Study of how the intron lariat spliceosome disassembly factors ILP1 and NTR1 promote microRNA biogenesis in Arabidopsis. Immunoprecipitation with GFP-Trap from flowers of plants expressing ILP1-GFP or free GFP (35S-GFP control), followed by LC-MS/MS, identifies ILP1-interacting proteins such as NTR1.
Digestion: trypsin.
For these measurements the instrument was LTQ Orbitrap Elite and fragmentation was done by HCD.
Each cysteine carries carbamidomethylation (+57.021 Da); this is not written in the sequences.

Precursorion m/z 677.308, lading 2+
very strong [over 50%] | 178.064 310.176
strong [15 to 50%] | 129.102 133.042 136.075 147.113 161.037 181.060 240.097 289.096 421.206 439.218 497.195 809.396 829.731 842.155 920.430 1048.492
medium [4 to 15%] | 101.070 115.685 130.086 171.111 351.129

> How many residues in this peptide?
Peptide length = 11 residues.

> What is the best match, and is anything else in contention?
CQQQAEGLEYK (secure, 99%)

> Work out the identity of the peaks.
310.18 -> y2, 147.11 -> y1, 133.04 -> a1, 289.10 -> b2, 421.21 -> y3-H2O, 129.10 -> y1-H2O, 920.43 -> y8-NH3, 809.40 -> y7, 439.22 -> y3, 1048.49 -> y9-NH3, 136.08 -> Imm-Y, 130.09 -> y1-NH3, 171.11 -> internal-GL, 101.07 -> Imm-Q

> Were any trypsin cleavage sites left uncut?
It has none.

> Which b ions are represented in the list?
b2.

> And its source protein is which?
Endoribonuclease Dicer homolog 1 (DCL1, Q9SP32), residues 1742 to 1752; the same sequence is also encoded elsewhere (other genes: 3).

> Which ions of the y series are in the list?
y1, y2, y3 and y7.